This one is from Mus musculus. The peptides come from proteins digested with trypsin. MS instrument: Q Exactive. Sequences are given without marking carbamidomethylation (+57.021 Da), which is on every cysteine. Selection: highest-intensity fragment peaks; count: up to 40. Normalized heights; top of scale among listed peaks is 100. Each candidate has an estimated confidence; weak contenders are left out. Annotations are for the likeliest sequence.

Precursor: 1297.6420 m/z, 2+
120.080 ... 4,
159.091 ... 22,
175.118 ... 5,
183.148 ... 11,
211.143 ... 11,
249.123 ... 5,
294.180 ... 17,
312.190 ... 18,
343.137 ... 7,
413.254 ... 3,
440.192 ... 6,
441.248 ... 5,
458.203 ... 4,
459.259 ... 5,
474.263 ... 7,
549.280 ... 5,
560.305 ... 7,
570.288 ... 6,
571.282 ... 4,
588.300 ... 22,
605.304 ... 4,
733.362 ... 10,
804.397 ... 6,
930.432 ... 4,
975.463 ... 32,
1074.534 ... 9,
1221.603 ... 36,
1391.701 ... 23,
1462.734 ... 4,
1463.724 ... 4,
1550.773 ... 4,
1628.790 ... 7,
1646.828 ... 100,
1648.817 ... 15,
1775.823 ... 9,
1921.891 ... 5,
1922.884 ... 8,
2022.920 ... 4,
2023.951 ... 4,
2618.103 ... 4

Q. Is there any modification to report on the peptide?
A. No, none to report.

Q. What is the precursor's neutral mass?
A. The value is 2593.269 Da, the product of (m/z − 1.00728) and 2.

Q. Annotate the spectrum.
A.
* 175.118 = y(1)
* 474.263 = y(4)
* 605.304 = y(5)
* 733.362 = y(7)
* 804.397 = y(8)
* 975.463 = y(10)
* 1074.534 = y(11)
* 1221.603 = y(12)
* 1391.701 = y(14)
* 1462.734 = y(15)
* 1646.828 = y(17)
* 2023.951 = y(20)
* 458.203 = b(4)
* 571.282 = b(5)
* 1628.790 = y(17)-H2O
* 343.137 = b(3)-H2O
* 440.192 = b(4)-H2O
* 930.432 = b(8)-H2O
* 183.148 = int. PL-CO
* 211.143 = int. PL
* 249.123 = int. TF
* 294.180 = int. PLT-H2O
* 312.190 = int. PLT
* 459.259 = int. PLTF
* 588.300 = int. PLTFE
* 120.080 = F immonium
* 159.091 = W immonium

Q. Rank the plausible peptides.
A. SSWPLTFEPSAGIFVGNAGAMGLER (prob. 99%)

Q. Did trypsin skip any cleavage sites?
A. No, none.

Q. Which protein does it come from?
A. Collagen alpha-1(XV) chain (Col15a1, O35206), residues 190 to 214.